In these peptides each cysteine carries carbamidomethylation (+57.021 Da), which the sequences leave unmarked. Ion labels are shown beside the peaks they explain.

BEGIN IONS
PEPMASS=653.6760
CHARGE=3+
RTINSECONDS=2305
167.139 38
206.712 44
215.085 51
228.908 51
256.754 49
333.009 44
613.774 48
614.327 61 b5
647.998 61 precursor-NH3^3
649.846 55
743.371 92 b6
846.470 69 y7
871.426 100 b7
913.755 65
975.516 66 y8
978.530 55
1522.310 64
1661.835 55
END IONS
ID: RENITEQIENKQESLK, probability 90%
Formula: C81H139N25O31
Bonds covered: 5 of 15
Source protein: Uncharacterized protein (PBANKA_1124800, A0A509APA4)
Location: 935-950
Organism: Plasmodium berghei
Neutral mass: 1958.006 Da

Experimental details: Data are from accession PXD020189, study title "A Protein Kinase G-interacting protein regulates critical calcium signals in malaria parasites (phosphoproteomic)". The biological source of the sample is Plasmodium berghei ANKA. Proteins were proteolysed with trypsin. Instrument for these spectra: Orbitrap Fusion Lumos.